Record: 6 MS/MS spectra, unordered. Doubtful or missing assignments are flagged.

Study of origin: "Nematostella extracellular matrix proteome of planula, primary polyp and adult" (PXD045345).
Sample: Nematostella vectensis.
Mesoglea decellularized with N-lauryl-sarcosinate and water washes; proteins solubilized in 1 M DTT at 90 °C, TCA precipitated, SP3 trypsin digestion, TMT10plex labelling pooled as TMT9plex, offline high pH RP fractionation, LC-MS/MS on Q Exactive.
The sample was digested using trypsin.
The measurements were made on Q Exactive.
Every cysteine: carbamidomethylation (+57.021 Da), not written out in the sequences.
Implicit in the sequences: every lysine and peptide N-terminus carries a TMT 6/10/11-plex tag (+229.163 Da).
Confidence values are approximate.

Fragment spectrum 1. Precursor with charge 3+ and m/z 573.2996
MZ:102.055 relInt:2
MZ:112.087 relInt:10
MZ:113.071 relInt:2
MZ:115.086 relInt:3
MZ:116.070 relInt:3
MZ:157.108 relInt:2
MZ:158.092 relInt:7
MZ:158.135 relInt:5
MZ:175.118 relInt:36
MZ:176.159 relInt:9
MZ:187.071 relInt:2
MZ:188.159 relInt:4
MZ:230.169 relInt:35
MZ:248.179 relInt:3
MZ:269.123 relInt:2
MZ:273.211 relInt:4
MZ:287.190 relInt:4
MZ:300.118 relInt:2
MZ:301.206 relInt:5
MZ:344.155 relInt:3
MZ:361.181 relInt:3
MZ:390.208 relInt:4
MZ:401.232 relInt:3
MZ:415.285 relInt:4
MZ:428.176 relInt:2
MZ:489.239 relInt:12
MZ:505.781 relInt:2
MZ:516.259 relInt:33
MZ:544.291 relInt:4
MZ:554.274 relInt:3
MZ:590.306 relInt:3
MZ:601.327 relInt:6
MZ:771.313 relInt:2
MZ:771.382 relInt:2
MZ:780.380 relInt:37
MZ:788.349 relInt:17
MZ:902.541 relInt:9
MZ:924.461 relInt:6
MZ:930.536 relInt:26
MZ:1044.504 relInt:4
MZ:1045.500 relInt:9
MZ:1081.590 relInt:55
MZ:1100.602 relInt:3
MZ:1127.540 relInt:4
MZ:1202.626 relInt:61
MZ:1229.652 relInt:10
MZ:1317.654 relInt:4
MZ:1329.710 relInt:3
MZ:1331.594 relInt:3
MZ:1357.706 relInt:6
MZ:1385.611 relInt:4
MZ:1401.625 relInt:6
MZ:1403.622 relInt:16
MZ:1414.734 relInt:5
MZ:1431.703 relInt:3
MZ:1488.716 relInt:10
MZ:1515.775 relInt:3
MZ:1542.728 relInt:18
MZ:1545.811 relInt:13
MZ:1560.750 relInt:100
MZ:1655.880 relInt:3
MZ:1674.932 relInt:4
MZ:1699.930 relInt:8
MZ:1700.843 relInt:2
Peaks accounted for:
175.118 → y1 +R
361.181 → y3 +GE
489.239 → y4 +Q
788.349 → y7 +P[+15.9949]GE
1202.626 → y9 +GK
1317.654 → y10 +D
1431.703 → y11 +N
287.190 → b1 +G
401.232 → b2 +N
516.259 → b3 +D
930.536 → b5 +GK
1100.602 → b7 +P[+15.9949]G
1229.652 → b8 +E
1357.706 → b9 +Q
1414.734 → b10 +G
157.108 → y1-H2O
158.092 → y1-NH3
344.155 → y3-NH3
902.541 → a5
1329.710 → a9
300.118 → int. P[+15.9949]GE
428.176 → int. P[+15.9949]GEQ
102.055 → imm E
112.087 → imm R-NH3
230.169 → intact tag
Suggested sequence: GNDGKP[+15.9949]GEQGER
Estimated confidence: moderate

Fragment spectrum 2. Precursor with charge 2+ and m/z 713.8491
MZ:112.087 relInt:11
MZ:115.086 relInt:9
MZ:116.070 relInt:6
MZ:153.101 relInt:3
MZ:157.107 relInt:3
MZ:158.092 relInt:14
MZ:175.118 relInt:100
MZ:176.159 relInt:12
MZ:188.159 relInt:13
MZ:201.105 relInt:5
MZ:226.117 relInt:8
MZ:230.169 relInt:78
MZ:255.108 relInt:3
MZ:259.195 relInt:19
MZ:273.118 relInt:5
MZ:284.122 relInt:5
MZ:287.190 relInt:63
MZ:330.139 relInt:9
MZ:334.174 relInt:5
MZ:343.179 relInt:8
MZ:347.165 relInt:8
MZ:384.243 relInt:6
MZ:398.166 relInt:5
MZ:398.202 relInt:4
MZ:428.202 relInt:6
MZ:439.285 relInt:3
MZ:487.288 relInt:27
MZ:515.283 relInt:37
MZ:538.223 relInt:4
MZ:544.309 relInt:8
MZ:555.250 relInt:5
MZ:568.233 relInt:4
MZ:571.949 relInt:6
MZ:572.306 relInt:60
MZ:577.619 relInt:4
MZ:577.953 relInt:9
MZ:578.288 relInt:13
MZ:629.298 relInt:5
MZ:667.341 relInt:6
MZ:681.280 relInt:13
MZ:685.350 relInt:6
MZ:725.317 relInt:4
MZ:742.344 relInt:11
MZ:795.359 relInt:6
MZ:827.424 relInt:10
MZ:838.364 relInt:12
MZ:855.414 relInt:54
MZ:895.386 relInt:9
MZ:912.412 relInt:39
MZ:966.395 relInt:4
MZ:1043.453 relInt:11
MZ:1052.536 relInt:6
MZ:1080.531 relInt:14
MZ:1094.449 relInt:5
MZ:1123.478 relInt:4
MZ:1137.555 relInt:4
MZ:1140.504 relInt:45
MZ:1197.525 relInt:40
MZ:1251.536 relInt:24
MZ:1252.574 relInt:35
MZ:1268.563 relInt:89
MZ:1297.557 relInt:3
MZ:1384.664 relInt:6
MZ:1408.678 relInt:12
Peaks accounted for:
175.118 → y1 +R
347.165 → y3 +GD
629.298 → y6 +GPQ
742.344 → y7 +P[+15.9949]
428.202 → y8^2 +P[+15.9949]
912.412 → y9 +G
1043.453 → y10 +M
1140.504 → y11 +P
287.190 → b1 +G
384.243 → b2 +P
515.283 → b3 +M
572.306 → b4 +G
685.350 → b5 +P[+15.9949]
855.414 → b7 +P[+15.9949]G
1080.531 → b9 +PQ
1137.555 → b10 +G
1252.574 → b11 +D
157.107 → y1-H2O
158.092 → y1-NH3
273.118 → y2-NH3
330.139 → y3-NH3
555.250 → y5-NH3
725.317 → y7-NH3
838.364 → y8-NH3
895.386 → y9-NH3
1123.478 → y11-NH3
667.341 → b5-H2O
259.195 → a1
487.288 → a3
544.309 → a4
827.424 → a7
1052.536 → a9
226.117 → int. PQ
284.122 → int. GP[+15.9949]P[+15.9949]
398.166 → int. PQGD
568.233 → int. P[+15.9949]GPQGD
112.087 → imm R-NH3
230.169 → intact tag
Suggested sequence: GPMGP[+15.9949]P[+15.9949]GPQGDR
Estimated confidence: strong
Modified residues: oxidation on P5 and oxidation on P6; Chemical formula: C56[13C]4H96N17[15N]O20S; Backbone bonds with an ion: 10 of 11; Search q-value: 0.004

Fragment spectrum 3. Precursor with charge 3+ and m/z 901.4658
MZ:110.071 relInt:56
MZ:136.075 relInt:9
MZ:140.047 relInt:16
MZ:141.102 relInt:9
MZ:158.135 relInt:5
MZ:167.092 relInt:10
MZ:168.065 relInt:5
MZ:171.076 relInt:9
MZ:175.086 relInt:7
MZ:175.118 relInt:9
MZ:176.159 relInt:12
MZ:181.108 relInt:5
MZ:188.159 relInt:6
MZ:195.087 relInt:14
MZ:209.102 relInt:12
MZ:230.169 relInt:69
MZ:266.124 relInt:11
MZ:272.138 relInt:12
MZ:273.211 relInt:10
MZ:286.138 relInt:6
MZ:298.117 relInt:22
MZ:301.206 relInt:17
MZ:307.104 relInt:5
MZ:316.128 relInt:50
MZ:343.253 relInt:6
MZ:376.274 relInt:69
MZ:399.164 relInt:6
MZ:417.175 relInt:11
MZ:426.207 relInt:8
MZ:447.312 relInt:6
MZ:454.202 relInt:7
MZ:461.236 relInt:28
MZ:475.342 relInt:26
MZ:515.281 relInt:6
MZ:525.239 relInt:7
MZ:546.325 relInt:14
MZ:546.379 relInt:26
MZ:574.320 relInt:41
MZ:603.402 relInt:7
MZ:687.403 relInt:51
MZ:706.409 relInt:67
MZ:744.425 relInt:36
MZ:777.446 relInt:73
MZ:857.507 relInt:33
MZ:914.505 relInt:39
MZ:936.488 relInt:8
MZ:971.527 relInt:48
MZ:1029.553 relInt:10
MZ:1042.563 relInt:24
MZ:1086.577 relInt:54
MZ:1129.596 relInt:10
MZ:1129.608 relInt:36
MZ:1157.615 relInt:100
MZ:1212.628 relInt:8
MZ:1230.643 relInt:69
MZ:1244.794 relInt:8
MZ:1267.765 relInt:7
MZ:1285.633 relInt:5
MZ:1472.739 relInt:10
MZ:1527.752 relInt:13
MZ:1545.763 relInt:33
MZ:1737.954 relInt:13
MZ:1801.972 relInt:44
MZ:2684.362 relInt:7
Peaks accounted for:
376.274 → y1 +K
475.342 → y2 +V
546.379 → y3 +A
706.409 → y4 +C
777.446 → y5 +A
914.505 → y6 +H
971.527 → y7 +G
1042.563 → y8 +A
1129.596 → y9 +S
1230.643 → y10 +T
1545.763 → y12 +PW[+31.9898]
301.206 → b1 +A
461.236 → b2 +C
574.320 → b3 +I
687.403 → b4 +I
744.425 → b5 +G
857.507 → b6 +L
1029.553 → b8 +DG
1086.577 → b9 +G
1157.615 → b10 +A
1472.739 → b12 +PW[+31.9898]
1212.628 → y10-H2O
1527.752 → y12-H2O
273.211 → a1
546.325 → a3
167.092 → int. GH-CO
181.108 → int. HA-CO
195.087 → int. GH
209.102 → int. HA
266.124 → int. AGH
286.138 → int. GLD
316.128 → int. PW[+31.9898]
399.164 → int. PW[+31.9898]T-H2O
417.175 → int. PW[+31.9898]T
110.071 → imm H
230.169 → intact tag
Suggested sequence: ACIIGLDGGAPW[+31.9898]TSAGHACAVK
Estimated confidence: strong
Modified residues: dioxidation on W12; Chemical formula: C111[13C]8H190N30[15N]2O35S2; Backbone bonds with an ion: 19 of 21; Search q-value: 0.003

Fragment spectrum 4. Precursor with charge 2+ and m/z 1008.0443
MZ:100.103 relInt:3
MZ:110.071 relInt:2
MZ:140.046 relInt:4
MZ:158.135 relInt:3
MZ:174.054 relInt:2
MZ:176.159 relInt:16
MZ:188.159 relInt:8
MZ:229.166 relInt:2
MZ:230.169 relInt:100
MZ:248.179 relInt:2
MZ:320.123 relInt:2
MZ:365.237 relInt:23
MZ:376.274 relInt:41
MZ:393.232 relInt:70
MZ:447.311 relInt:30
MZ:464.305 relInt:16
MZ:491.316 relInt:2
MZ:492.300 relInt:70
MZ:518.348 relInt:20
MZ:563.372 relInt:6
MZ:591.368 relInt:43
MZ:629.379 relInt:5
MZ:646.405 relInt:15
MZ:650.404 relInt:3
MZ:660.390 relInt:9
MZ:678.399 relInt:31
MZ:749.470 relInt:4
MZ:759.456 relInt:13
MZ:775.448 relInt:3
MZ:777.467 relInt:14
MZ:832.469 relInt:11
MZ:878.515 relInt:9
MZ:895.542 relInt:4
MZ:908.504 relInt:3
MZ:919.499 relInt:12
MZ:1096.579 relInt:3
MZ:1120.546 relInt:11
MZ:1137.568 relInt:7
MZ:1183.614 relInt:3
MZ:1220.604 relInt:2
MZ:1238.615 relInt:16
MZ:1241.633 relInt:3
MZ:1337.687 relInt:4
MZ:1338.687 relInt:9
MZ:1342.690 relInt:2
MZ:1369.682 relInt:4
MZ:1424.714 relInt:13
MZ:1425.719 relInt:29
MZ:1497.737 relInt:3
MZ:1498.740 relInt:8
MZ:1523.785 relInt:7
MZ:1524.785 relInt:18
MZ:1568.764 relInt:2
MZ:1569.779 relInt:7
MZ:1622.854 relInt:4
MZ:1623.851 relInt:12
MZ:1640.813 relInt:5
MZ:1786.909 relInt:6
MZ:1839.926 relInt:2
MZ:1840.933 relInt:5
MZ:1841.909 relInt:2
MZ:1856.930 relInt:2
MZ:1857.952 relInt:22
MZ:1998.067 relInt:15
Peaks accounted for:
376.274 → y1 +K
447.311 → y2 +A
518.348 → y3 +A
646.405 → y4 +Q
775.448 → y5 +E
832.469 → y6 +G
919.499 → y7 +S
1137.568 → y8 +W[+31.9898]
1238.615 → y9 +T
1337.687 → y10 +V
1424.714 → y11 +S
1523.785 → y12 +V
1622.854 → y13 +V
393.232 → b1 +Y
492.300 → b2 +V
591.368 → b3 +V
678.399 → b4 +S
777.467 → b5 +V
878.515 → b6 +T
1096.579 → b7 +W[+31.9898]
1183.614 → b8 +S
1369.682 → b10 +GE
1497.737 → b11 +Q
1568.764 → b12 +A
629.379 → y4-NH3
1120.546 → y8-NH3
1220.604 → y9-H2O
660.390 → b4-H2O
759.456 → b5-H2O
365.237 → a1
464.305 → a2
563.372 → a3
650.404 → a4
749.470 → a5
320.123 → int. TW[+31.9898]
230.169 → intact tag
Suggested sequence: YVVSVTW[+31.9898]SGEQAAK
Estimated confidence: strong
Modified residues: dioxidation on W7; Chemical formula: C85[13C]8H145N19[15N]2O28; Backbone bonds with an ion: 13 of 13; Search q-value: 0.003

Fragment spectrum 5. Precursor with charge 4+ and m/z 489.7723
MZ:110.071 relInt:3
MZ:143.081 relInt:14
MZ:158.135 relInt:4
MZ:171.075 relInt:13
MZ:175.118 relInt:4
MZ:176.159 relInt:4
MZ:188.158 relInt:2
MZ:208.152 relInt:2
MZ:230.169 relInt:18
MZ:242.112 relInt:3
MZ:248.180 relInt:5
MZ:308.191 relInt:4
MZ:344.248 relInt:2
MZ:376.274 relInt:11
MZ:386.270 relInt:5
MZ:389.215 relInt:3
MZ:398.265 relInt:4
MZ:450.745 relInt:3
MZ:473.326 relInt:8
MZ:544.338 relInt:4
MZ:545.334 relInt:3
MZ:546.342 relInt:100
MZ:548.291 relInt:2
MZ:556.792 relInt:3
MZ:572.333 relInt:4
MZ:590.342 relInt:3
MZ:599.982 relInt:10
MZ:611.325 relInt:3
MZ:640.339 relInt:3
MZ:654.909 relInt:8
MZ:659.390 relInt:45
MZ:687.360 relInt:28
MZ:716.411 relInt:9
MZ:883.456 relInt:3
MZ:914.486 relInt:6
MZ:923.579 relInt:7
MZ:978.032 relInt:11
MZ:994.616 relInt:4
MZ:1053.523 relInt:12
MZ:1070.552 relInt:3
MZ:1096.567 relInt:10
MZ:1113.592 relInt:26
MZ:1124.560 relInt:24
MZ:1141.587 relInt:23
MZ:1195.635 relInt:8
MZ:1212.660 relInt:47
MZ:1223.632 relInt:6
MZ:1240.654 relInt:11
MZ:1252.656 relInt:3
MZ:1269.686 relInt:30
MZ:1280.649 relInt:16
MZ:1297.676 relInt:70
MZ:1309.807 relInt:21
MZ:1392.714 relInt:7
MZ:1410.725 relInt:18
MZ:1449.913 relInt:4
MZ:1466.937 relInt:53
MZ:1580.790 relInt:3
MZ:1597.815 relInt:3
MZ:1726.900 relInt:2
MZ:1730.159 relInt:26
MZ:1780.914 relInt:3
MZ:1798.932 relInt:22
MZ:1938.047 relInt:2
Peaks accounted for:
376.274 → y1 +K
546.342 → y3 +P[+15.9949]G
659.390 → y4 +P[+15.9949]
716.411 → y5 +G
386.270 → b1 +R
572.333 → b3 +GE
687.360 → b4 +D
450.745 → b6^2 +GR
1070.552 → b8 +P[+15.9949]G
1141.587 → b9 +A
1240.654 → b10 +V
1297.676 → b11 +G
1410.725 → b12 +P[+15.9949]
1580.790 → b14 +P[+15.9949]G
883.456 → b6-NH3
1053.523 → b8-NH3
1124.560 → b9-NH3
1223.632 → b10-NH3
1280.649 → b11-NH3
640.339 → b11-H2O^2
1392.714 → b12-H2O
544.338 → a3
1113.592 → a9
1212.660 → a10
1269.686 → a11
143.081 → int. P[+15.9949]G-CO
171.075 → int. P[+15.9949]G
242.112 → int. P[+15.9949]GA
230.169 → intact tag
Suggested sequence: RGEDGRP[+15.9949]GAVGP[+15.9949]P[+15.9949]GK
Estimated confidence: moderate

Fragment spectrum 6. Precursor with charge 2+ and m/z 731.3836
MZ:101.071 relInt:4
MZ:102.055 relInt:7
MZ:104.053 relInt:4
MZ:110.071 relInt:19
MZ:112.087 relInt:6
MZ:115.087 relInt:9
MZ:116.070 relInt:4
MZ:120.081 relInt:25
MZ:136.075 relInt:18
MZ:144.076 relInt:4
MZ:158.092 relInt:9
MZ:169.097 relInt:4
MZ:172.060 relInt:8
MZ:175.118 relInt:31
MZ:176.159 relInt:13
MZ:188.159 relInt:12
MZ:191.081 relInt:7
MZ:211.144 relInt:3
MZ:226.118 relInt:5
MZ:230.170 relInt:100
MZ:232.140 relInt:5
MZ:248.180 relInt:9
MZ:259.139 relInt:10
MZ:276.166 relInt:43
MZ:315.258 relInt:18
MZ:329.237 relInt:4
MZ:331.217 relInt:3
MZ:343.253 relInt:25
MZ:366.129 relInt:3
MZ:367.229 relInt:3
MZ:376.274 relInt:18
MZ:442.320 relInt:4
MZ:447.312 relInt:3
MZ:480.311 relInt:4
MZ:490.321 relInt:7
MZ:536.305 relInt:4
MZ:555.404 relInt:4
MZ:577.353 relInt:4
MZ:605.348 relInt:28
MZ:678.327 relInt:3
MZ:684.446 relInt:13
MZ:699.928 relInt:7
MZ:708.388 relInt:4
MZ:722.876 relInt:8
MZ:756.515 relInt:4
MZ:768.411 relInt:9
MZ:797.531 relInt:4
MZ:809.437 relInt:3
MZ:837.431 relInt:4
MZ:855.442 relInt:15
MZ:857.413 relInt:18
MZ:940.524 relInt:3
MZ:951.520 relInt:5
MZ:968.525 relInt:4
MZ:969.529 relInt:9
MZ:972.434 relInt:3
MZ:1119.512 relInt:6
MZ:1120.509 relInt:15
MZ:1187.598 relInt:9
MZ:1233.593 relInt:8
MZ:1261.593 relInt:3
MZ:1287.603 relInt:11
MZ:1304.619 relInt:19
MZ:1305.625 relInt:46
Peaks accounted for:
175.118 → y1 +R
276.166 → y2 +T
857.413 → y6
972.434 → y7 +D
1119.512 → y8 +F
343.253 → b1 +L
490.321 → b2 +F
605.348 → b3 +D
768.411 → b4 +Y
855.442 → b5 +S
968.525 → b6 +L
158.092 → y1-NH3
259.139 → y2-NH3
837.431 → b5-H2O
315.258 → a1
577.353 → a3
366.129 → int. DYS
112.087 → imm R-NH3
120.081 → imm F
136.075 → imm Y
230.170 → intact tag
Suggested sequence: LFDYSLW[+31.9898]TR
Estimated confidence: strong
Modified residues: dioxidation on W7; Chemical formula: C66[13C]4H101N14[15N]O19; Backbone bonds with an ion: 8 of 8; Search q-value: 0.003